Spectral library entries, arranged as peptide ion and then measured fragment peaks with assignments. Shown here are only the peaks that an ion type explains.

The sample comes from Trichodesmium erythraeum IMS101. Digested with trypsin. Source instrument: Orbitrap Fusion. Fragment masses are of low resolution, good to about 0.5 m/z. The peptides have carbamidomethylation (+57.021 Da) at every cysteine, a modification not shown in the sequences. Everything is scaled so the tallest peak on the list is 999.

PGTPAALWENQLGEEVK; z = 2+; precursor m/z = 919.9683
'147.11','514' y1
'155.07','522' b2
'228.14','597' a3 or y2-H2O
'256.10','842' b3
'353.07','725' b4
'375.07','477' y3
'477.16','465' b6-H2O
'495.13','587' b6
'504.26','435' y4
'561.28','505' y5
'580.22','440' a7
'608.36','401' b7
'792.31','513' y14++
'802.40','333' y7
'916.40','336' y8
'1045.47','380' y9
'1147.42','348' b11-H2O
'1231.60','999' y10
'1415.63','584' y12
'1416.60','635' y12 isotope
'1583.78','344' y14
Confidence in the match: 99%